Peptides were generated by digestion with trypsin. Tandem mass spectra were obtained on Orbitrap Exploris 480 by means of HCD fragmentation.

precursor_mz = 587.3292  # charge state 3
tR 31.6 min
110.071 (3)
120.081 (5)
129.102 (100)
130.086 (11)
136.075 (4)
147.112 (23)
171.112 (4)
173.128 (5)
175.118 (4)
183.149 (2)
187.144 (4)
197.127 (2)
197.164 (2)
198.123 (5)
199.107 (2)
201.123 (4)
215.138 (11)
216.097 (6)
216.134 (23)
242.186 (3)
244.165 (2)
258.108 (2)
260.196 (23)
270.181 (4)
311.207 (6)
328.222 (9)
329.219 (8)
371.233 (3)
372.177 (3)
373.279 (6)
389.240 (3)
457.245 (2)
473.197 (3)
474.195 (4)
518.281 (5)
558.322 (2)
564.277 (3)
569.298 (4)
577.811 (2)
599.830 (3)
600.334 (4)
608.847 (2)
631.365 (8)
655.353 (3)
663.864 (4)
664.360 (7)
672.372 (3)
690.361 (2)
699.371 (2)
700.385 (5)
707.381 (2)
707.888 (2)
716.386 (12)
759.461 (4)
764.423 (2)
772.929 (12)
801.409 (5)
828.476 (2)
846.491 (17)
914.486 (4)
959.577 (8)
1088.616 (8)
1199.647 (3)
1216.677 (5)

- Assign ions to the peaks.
  y1 +K 147.112, y2 +L 260.196, y3 +E 389.240, y4 +E 518.281, y5 +I 631.365, y6 +K 759.461, y7 +S 846.491, y8 +I 959.577, y9 +E 1088.616, y10 +Q 1216.677, y10^2+ 608.847, y12^2+ +SQ 716.386, y13^2+ +L 772.929, y14^3+ +K 558.322, b2 +SK 216.134, b3 +L 329.219, b6 +SQQ 672.372, b7 +E 801.409, b8 +I 914.486, y1-H2O 129.102, y1-NH3 130.086, y2-H2O 242.186, y7-H2O 828.476, y10-NH3 1199.647, y10-NH3^2+ 600.334, y11-H2O^2+ 663.864, y11-NH3^2+ 664.360, y12-H2O^2+ 707.381, b2-H2O 198.123, b2-NH3 199.107, b3-H2O 311.207, int LS-CO 173.128, int LS 201.123, int SQ 216.097, int QE 258.108, int IEE 372.177, int SQQE 473.197, y12-H2O^2+ iso1 707.888

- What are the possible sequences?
  SKLSQQEISKIEELK
Match confidence: very high